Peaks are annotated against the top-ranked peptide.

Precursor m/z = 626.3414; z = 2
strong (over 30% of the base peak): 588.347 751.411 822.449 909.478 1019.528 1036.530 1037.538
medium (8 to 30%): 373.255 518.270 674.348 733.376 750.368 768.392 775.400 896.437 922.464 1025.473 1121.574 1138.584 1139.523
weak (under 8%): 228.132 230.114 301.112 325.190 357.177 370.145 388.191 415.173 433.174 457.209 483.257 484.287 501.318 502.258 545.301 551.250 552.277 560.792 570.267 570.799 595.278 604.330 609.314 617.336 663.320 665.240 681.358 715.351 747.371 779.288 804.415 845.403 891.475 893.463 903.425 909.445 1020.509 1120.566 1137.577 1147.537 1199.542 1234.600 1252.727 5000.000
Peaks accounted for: 373.255 y3 +VVR; 501.318 y4 +Q; 588.347 y5 +S; 751.411 y6 +Y; 822.449 y7 +A; 909.478 y8 +S; 1037.538 y9 +Q; 1138.584 y10 +T; 484.287 y4-NH3; 891.475 y8-H2O; 1019.528 y9-H2O; 1020.509 y9-NH3; 1120.566 y10-H2O; 560.792 y10-H2O^2+; 325.190 b3-H2O; 483.257 b5-H2O; 617.336 precursor-H2O^2+; 228.132 internal QV; 230.114 internal TQ
Candidate peptides:
#1 ITQSAYSQVVR, probability 99%
PTMs: none | Calculated mass: 1250.6619 Da | Precursor mass error: +5.1 ppm | Share of listed intensity explained: 58% | Cleavages seen: 8 of 10 | Observed mass: 1250.668 Da | Residues the ladder does not order: V9-R11

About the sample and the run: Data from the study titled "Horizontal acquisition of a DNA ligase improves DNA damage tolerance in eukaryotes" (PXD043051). Sample: Adineta vaga. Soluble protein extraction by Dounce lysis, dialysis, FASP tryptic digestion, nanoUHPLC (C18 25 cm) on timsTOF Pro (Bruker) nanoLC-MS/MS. Sample details: material: whole animal soluble protein extract. Cleaved with trypsin. The instrument used was timsTOF Pro.